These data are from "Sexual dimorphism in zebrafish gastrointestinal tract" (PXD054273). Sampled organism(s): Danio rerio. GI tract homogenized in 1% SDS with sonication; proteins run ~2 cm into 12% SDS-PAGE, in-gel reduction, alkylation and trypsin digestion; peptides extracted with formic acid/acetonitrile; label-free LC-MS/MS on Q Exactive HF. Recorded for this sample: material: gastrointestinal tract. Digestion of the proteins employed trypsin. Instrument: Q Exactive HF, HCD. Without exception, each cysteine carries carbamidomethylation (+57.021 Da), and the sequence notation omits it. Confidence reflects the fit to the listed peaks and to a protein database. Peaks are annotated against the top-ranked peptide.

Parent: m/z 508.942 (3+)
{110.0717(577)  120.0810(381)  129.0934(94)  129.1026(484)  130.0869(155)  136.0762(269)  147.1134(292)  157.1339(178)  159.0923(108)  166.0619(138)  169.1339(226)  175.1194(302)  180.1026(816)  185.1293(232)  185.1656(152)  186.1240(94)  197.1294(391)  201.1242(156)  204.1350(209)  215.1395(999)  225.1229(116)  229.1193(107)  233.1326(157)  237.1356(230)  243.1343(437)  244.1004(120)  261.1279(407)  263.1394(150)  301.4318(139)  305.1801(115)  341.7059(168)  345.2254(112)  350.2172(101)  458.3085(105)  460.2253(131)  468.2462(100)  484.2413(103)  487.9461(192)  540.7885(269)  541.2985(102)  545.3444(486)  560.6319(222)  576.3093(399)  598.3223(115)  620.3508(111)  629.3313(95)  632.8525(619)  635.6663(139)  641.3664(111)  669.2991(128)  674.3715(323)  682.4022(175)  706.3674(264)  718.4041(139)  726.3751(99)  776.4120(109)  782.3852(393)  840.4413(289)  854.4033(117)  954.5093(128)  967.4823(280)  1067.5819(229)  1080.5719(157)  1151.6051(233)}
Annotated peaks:
147.1134 y1 +K
204.1350 y2 +G
305.1801 y3 +T
468.2462 y4 +Y
854.4033 y7 +DRD
967.4823 y8 +L
484.2413 y8++
1080.5719 y9 +L
540.7885 y9++
1151.6051 y10 +A
576.3093 y10++
632.8525 y11++ +I
706.3674 y12++ +M(ox)
261.1279 b2 +IM(ox)
129.1026 y1-H2O
130.0869 y1-NH3
186.1240 y2-H2O
674.3715 y12-CH4SO++
197.1294 b2-CH4SO
233.1326 a2
136.0762 imm. Y
Suggested sequence: IM(ox)IALLDRDYTGK
Est. probability: 99%
Monoisotopic mass: 1523.8018 Da; Bond coverage: 10 of 12; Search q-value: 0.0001; Protein: Uncharacterized protein LOC449543 (gca, Q63ZW0); Location: 84-96; Neutral mass: 1523.804 Da